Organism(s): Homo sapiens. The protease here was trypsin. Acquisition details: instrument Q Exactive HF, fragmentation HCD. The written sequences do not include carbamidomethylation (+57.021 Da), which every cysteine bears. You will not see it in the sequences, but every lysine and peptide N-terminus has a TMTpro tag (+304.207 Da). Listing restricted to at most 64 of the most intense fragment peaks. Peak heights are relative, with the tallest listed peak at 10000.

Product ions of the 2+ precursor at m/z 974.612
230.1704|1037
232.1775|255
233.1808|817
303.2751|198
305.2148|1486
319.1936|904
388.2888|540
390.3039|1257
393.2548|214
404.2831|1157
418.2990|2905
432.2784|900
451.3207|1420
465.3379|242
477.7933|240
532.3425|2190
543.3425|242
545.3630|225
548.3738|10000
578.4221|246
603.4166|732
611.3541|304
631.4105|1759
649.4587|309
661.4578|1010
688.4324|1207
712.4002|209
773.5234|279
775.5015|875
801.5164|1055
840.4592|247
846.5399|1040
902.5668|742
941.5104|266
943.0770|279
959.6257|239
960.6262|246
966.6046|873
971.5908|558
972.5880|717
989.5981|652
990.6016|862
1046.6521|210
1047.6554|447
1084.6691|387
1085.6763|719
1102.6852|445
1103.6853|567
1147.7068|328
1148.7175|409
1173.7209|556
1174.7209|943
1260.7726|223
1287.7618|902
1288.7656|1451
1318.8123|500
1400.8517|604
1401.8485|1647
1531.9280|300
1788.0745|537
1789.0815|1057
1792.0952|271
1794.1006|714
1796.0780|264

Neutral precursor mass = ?
1947.209 Da, the result of (m/z minus 1.00728) times 2.

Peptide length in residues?
The peptide is 13 residues long.

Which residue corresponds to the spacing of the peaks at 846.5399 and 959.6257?
Gap 113.0858: leucine or isoleucine (L/I), residue mass 113.0841.

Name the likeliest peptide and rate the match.
INVGLTSIANLPK
Estimated probability: 0.99

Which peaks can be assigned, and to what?
548.37 = y2, 418.30 = b1, 532.34 = b2, 631.41 = b3, 305.21 = cleaved tag, 451.32 = y1, 390.30 = a1, 688.43 = b4, 801.52 = b5, 846.54 = y5, 661.46 = y3, 1287.76 = b10, 775.50 = y4, 902.57 = b6, 603.42 = a3, 989.60 = b7, 1400.85 = b11, 1103.69 = b8 isotope, 971.59 = b7-H2O, 1173.72 = b9, 1102.69 = b8, 1148.72 = y8 isotope, 1084.67 = b8-H2O, 1147.71 = y8, 773.52 = a5, 960.63 = y6 isotope, 959.63 = y6, 1046.65 = y7

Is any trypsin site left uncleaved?
No.

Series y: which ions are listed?
y1, y2, y3, y4, y5, y6, y7 and y8.

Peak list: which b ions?
b1, b2, b3, b4, b5, b6, b7, b8, b9, b10 and b11.